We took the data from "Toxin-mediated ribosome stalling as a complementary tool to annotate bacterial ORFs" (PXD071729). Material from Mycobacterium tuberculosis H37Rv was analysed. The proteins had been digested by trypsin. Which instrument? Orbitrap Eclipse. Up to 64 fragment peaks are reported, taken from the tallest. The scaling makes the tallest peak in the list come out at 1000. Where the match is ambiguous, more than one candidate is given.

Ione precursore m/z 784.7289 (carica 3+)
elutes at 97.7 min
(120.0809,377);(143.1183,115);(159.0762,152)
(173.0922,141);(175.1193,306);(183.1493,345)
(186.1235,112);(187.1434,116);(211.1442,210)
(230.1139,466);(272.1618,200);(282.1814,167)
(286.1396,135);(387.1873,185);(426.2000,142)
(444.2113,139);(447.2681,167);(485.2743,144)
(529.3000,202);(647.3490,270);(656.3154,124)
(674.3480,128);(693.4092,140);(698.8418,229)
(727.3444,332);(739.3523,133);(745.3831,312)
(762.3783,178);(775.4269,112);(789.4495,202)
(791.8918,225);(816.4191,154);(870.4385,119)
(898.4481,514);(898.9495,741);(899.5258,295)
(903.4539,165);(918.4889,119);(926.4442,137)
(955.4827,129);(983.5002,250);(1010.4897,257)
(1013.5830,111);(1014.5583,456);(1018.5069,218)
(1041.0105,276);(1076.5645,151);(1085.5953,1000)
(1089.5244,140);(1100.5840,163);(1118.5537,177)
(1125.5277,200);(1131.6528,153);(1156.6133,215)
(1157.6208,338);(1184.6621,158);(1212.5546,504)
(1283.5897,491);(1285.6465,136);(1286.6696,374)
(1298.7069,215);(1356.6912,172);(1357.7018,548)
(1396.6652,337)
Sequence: TGLDGIGGVSVLASDTFDAEGSRK [high]
PTMs: none
Formula: C99H162N28O38
Monoisotopic mass: 2351.1605 Da
Precursor error: +1.9 ppm
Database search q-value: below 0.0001
From protein: Phosphoribosylformylglycinamidine synthase subunit PurL (purL, P9WHL7)
Neutral mass: 2351.165 Da
Residues the ladder does not order: T1-G2, G7-V9, S10-V11, T16-F17, A19-E20, G21-K24
Fragment matches: imm(F) = 120.0809 | b2 = 159.0762 | b3 = 272.1618 | int. GLD = 286.1396 | b4 = 387.1873 | b5-H2O = 426.2000 | b5 = 444.2113 | y4 = 447.2681 | y6 = 647.3490 | y13(2+) = 698.8418 | y7 = 762.3783 | y15(2+) = 791.8918 | y18(2+) = 898.4481 | y18(2+) 13C = 898.9495 | y20(2+) = 983.5002 | y9 = 1010.4897 | y21(2+) = 1041.0105 | y10 = 1125.5277 | y11 = 1212.5546 | y12 = 1283.5897 | y13 = 1396.6652
Another precursor seems to contribute: LGSAGSPGSGSFLFADSAAEDAALR (3+, m/z 785.38): y1 = 175.1193 | y6 = 674.3480 | y7 = 745.3831 | y8 = 816.4191 | y9 = 903.4539 | y11 = 1089.5244 | b13 = 1118.5537